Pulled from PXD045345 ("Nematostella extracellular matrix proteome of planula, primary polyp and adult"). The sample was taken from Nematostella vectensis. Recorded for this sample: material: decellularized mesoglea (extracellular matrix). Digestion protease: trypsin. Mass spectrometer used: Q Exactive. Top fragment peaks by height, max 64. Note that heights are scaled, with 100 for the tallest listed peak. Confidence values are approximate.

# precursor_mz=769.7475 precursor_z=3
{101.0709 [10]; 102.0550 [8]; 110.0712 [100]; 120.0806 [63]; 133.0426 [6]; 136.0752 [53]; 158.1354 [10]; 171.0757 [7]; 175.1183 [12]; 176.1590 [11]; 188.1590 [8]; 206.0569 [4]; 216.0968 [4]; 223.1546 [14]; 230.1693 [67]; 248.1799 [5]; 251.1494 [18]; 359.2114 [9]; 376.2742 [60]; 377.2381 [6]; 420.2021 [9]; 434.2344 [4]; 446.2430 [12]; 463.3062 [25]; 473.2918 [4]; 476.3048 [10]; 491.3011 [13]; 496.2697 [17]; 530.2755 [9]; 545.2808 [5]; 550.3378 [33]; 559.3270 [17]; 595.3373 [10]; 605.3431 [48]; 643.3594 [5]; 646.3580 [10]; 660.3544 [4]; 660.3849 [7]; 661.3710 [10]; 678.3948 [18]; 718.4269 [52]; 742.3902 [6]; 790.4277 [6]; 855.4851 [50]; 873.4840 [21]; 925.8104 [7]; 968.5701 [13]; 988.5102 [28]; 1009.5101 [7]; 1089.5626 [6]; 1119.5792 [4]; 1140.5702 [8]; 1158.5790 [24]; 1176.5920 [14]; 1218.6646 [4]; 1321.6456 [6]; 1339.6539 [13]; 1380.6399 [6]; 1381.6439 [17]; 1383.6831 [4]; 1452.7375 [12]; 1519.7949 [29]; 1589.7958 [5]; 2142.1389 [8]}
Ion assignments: {"102.06": "imm. E", "110.07": "imm. H", "136.08": "imm. Y", "223.15": "internal LH-CO", "230.17": "tag ion", "251.15": "internal LH", "376.27": "y1", "446.24": "b2", "473.29": "y2-H2O", "491.30": "y2", "559.33": "b3", "605.34": "y3", "646.36": "b4", "660.35": "y9^2", "718.43": "y4", "742.39": "b5-H2O", "855.49": "y5", "873.48": "b6", "968.57": "y6", "988.51": "b7", "1089.56": "b8", "1158.58": "b9-H2O", "1176.59": "b9", "1218.66": "y8", "1321.65": "b10-H2O", "1339.65": "b10", "1452.74": "b11", "1589.80": "b12"}
Ranking: {"[TMT6plex]-SEISNLDTSYLHLNDK[TMT6plex]": "99%"}
Calculated mass: 2306.2160 Da | Error: +2.0 ppm | Matched intensity: 62% | Cleavages seen: 13 of 15 | Taxon: Nematostella vectensis